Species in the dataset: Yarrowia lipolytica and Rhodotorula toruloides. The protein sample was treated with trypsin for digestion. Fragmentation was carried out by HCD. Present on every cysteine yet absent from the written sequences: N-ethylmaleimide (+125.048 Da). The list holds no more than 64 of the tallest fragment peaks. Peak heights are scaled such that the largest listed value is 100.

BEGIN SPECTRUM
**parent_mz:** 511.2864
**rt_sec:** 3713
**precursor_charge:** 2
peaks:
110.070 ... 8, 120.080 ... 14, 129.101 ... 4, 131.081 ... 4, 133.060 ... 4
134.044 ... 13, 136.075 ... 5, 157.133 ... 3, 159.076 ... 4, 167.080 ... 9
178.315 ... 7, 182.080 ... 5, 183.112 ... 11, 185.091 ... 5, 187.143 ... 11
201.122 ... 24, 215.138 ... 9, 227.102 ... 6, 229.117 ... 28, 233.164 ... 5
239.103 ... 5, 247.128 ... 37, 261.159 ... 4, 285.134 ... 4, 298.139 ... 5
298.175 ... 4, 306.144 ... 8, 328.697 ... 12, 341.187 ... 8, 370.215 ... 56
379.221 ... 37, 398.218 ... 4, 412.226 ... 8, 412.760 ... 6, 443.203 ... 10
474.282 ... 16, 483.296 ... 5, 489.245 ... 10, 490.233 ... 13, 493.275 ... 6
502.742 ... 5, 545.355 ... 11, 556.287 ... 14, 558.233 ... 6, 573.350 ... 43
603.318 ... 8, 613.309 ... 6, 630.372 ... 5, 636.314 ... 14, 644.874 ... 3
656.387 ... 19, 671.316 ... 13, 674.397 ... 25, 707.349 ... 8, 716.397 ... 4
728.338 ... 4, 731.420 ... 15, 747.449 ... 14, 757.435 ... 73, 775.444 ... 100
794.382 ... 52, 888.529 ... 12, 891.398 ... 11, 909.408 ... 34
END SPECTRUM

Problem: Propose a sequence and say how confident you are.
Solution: RLFGVTTLD 0.99

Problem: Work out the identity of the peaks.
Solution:
y1+	134.044
y2+	247.128
b4+	474.282
b5+	573.350
b6+	674.397
b7+	775.444
b8+	888.529
y2-H2O+	229.117
b6-H2O+	656.387
b6-H2O++	328.697
b7-H2O+	757.435
b7-H2O++	379.221
a5+	545.355
a7+	747.449
internal VT-H2O	183.112
internal TL-CO	187.143
internal VT	201.122
internal TL	215.138
internal LF-CO	233.164
internal LF	261.159
imm(F)	120.080

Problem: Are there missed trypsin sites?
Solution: missed=1; after R1.

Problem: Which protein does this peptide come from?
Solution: malate dehydrogenase (FGENESH: predicted gene_15.109, A0A0K3CQJ5, Rhodotorula toruloides), residues 2250 to 2258; the same sequence is also encoded elsewhere (other genes: 7).